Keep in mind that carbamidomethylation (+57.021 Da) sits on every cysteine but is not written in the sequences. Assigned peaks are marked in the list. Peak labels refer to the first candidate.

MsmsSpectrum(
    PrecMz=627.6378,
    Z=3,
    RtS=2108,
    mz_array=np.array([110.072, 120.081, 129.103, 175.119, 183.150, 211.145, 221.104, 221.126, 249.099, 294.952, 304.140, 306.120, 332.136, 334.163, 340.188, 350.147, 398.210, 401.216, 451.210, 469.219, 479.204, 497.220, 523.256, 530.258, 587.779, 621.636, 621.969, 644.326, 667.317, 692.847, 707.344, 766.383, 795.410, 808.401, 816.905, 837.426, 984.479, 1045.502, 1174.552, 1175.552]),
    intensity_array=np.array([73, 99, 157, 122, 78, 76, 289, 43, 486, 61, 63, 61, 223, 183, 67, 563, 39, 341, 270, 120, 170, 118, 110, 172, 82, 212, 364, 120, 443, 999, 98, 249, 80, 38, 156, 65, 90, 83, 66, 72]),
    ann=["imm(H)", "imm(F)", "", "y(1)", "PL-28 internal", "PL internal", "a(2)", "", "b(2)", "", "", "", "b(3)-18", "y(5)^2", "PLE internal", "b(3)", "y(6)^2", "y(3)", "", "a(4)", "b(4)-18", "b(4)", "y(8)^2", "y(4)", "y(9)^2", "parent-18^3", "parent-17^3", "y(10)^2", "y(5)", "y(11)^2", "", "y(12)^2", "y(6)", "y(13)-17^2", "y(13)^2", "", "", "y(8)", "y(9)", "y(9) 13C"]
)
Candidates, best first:
1) (pyro)-QHTFPLESYKHEPER - confident
PTMs: cyclisation to pyroglutamate on the N-terminus
Molecular formula: C85H121N23O26
Calculated monoisotopic mass: 1879.8853 Da
Cleavages seen: 11 of 14
Organism: Homo sapiens
Stretches of unproven order: Q1-H2, S8-Y9, P13-E14

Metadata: The analysed material came from Homo sapiens. Proteolytic enzyme: trypsin. Ions fragmented via HCD.